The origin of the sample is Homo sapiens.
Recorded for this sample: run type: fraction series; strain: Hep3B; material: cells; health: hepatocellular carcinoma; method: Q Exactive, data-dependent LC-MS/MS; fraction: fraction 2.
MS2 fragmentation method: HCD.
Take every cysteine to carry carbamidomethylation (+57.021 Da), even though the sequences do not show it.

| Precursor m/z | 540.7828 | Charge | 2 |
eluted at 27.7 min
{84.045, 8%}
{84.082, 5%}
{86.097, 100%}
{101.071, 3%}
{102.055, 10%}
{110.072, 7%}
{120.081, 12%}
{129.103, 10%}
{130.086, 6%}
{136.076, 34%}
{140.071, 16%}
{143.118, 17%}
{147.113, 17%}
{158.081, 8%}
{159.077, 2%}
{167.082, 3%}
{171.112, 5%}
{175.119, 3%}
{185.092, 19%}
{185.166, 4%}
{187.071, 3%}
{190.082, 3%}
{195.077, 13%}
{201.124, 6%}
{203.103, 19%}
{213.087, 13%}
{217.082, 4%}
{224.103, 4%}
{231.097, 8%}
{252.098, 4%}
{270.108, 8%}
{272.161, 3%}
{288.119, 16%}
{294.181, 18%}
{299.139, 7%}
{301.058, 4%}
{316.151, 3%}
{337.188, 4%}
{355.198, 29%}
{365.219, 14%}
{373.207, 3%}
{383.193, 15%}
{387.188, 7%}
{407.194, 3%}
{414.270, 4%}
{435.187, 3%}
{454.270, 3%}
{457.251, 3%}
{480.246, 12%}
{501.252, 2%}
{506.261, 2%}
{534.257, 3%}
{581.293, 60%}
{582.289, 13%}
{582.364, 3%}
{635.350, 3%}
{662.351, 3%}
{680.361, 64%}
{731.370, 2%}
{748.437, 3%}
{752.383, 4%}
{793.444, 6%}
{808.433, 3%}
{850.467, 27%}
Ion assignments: 147.113 y1; 294.181 y2; 365.219 y3; 480.246 y4; 581.293 y5; 680.361 y6; 793.444 y7; 850.467 y8; 231.097 b2; 288.119 b3; 129.103 y1-H2O; 130.086 y1-NH3; 662.351 y6-H2O; 213.087 b2-H2O; 270.108 b3-H2O; 383.193 b4-H2O; 102.055 a1; 203.103 a2; 143.118 int(GL-CO); 159.077 int(TG); 171.112 int(GL); 187.071 int(DA); 201.124 int(VT); 217.082 int(TD); 272.161 int(TGL); 316.151 int(VTD); 387.188 int(VTDA); 435.187 int(TDAF); 84.045 immonium E-H2O; 84.082 immonium K-NH3; 86.097 immonium L/I; 120.081 immonium F
Peptide: ETGLVTDAFK
How sure: secure, 99%
Next best: n/a
Molecular formula: C48H77N11O17
Calculated monoisotopic mass: 1079.5499 Da
Precursor error: +1.1 ppm
Backbone bonds with an ion: 8 of 9